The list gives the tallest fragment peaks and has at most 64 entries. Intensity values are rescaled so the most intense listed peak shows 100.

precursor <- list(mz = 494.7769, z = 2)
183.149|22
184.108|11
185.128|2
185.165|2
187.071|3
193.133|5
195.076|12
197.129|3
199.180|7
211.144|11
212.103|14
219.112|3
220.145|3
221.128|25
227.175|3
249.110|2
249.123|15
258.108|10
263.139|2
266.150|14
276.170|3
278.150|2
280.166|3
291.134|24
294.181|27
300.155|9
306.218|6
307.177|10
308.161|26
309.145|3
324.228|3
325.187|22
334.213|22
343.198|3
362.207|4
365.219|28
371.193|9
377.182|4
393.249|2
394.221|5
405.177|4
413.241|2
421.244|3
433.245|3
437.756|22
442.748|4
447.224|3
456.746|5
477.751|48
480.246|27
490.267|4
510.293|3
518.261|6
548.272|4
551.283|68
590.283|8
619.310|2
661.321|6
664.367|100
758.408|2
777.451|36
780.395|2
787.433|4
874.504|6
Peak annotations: internal PL-CO (183.149) | a2 (184.108) | internal LA (185.128) | internal AD (187.071) | b2-NH3 (195.076) | internal LL-CO (199.180) | internal PL (211.144) | b2 (212.103) | internal AF (219.112) | internal LL (227.175) | internal ADA (258.108) | y2-H2O (276.170) | y2 (294.181) | internal LAD (300.155) | b3-H2O (307.177) | b3-NH3 (308.161) | internal PLL (324.228) | b3 (325.187) | y3 (365.219) | internal LADA (371.193) | internal ADAF (405.177) | internal LLAD (413.241) | b4-NH3 (421.244) | y8++ (437.756) | y4 (480.246) | internal PLLAD (510.293) | y5 (551.283) | y6 (664.367) | y7 (777.451) | y8 (874.504)
Candidate: NPLLADAFK, probability 99%
Modifications: none
Intensity explained: 67%
Observed mass: 987.539 Da

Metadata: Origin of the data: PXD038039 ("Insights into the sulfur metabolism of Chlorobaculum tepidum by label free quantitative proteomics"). The sample was prepared from Chlorobaculum tepidum TLS. Sample details: material: extracellular sulfur globules; time: 40 hours post incubation. Digestion of the proteins employed trypsin. Fragment ions were generated by HCD.